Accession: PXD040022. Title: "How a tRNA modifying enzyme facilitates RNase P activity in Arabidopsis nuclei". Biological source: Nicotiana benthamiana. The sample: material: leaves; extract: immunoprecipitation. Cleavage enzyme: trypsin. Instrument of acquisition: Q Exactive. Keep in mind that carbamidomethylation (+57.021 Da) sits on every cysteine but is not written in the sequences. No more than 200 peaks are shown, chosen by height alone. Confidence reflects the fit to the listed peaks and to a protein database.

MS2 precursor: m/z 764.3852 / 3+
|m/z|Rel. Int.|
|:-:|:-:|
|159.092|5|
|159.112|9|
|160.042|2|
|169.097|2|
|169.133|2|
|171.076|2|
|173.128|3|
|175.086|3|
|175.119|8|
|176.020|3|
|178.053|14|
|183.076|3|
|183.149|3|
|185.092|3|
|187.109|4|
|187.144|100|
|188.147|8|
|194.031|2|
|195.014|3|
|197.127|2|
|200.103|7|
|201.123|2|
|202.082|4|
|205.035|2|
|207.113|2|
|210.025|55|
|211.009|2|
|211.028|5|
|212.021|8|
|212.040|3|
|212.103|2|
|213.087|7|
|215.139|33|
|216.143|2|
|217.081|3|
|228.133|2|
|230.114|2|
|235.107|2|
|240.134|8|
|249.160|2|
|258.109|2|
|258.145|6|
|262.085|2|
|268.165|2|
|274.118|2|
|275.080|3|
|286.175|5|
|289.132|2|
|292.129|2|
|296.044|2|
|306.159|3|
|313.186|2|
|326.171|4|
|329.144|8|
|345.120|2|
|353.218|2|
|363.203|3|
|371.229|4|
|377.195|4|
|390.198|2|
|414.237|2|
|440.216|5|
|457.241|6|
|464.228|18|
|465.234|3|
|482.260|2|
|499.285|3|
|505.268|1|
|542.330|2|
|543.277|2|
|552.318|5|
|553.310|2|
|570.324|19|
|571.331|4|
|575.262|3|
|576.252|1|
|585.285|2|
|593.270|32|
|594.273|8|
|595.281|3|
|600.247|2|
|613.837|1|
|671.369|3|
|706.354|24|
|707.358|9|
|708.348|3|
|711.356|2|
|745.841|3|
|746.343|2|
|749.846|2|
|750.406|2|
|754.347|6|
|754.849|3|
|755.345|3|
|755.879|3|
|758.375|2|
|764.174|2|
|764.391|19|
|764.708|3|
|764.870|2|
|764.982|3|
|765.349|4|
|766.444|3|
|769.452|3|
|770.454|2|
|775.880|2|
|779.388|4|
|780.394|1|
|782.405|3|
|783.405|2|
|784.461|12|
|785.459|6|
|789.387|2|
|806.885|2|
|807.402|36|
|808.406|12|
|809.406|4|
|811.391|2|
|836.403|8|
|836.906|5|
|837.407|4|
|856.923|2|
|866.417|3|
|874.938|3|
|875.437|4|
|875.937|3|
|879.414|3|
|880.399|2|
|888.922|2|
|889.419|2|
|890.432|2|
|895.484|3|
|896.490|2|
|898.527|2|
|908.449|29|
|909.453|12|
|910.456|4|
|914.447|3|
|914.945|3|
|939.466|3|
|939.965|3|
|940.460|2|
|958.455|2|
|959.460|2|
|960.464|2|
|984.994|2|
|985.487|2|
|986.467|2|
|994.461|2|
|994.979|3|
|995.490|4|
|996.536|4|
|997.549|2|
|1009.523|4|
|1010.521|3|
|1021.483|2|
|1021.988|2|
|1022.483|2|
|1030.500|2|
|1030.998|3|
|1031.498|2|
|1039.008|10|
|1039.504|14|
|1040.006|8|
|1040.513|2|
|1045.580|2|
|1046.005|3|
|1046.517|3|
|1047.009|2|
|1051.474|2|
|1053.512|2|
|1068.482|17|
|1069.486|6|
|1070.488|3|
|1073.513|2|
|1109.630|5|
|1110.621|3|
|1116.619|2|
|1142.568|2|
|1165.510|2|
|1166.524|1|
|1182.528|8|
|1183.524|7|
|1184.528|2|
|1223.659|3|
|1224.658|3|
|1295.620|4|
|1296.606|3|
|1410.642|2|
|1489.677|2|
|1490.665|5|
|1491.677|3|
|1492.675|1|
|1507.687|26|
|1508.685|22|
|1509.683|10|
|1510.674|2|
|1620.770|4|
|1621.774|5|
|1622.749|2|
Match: TIAQEKLPDLNCTTIESAMR
ID confidence: 99%
Mods: only the fixed ones
Chemical formula: C95H163N27O34S2
Calculated mass: 2290.1297 Da
Share of listed intensity explained: 66%
Neutral mass: 2290.134 Da
Marked peaks: 175.12 (y1); 185.09 (int PD-CO); 187.14 (a2); 188.15 (a2 M+1); 197.13 (b2-H2O); 200.10 (int AQ); 213.09 (int PD); 215.14 (b2); 216.14 (b2 M+1); 217.08 (int ES); 228.13 (int LN); 230.11 (int QE-CO); 240.13 (int EK-H2O); 258.11 (int QE); 258.15 (int EK); 262.09 (int CT); 268.17 (b3-H2O); 275.08 (int NC); 286.18 (b3); 289.13 (y2-NH3); 306.16 (y2); 313.19 (int IAQ); 326.17 (int LPD); 329.14 (int AQE); 353.22 (int EKL-H2O); 371.23 (int EKL); 377.20 (y3); 414.24 (b4); 440.22 (int PDLN); 457.24 (int AQEK); 464.23 (y4); 465.23 (y4 M+1); 499.29 (int QEKL); 543.28 (b5); 575.26 (y5-H2O); 576.25 (y5-NH3); 593.27 (y5); 594.27 (y5 M+1); 595.28 (y5 M+2); 600.25 (int PDLNC); 671.37 (b6); 706.35 (y6); 707.36 (y6 M+1); 745.84 (y13-NH3++); 746.34 (y13-NH3++ M+1); 754.35 (y13++); 754.85 (y13++ M+1); 755.35 (y13++ M+2); 758.38 (precursor-H2O+++); 766.44 (b7-H2O); 784.46 (b7); 785.46 (b7 M+1); 789.39 (y7-H2O); 807.40 (y7); 808.41 (y7 M+1); 809.41 (y7 M+2); 866.42 (y15-NH3++); 874.94 (y15++); 875.44 (y15++ M+1); 875.94 (y15++ M+2); 890.43 (y8-H2O); 908.45 (y8); 909.45 (y8 M+1); 910.46 (y8 M+2); 939.47 (y16++); 939.97 (y16++ M+1); 940.46 (y16++ M+2); 994.98 (y17-NH3++); 995.49 (y17-NH3++ M+1); 996.54 (b9); 1030.50 (y18-NH3++); 1031.00 (y18-NH3++ M+1); 1031.50 (y18-NH3++ M+2); 1039.01 (y18++); 1039.50 (y18++ M+1); 1040.01 (y18++ M+2); 1040.51 (y18++ M+3); 1068.48 (y9); 1069.49 (y9 M+1); 1070.49 (y9 M+2); 1109.63 (b10); 1182.53 (y10); 1183.52 (y10 M+1); 1184.53 (y10 M+2); 1223.66 (b11); 1224.66 (b11 M+1); 1295.62 (y11); 1410.64 (y12); 1489.68 (y13-H2O); 1490.67 (y13-NH3); 1491.68 (y13-NH3 M+1); 1492.68 (y13-NH3 M+2); 1507.69 (y13); 1508.69 (y13 M+1); 1509.68 (y13 M+2); 1510.67 (y13 M+3); 1620.77 (y14); 1621.77 (y14 M+1)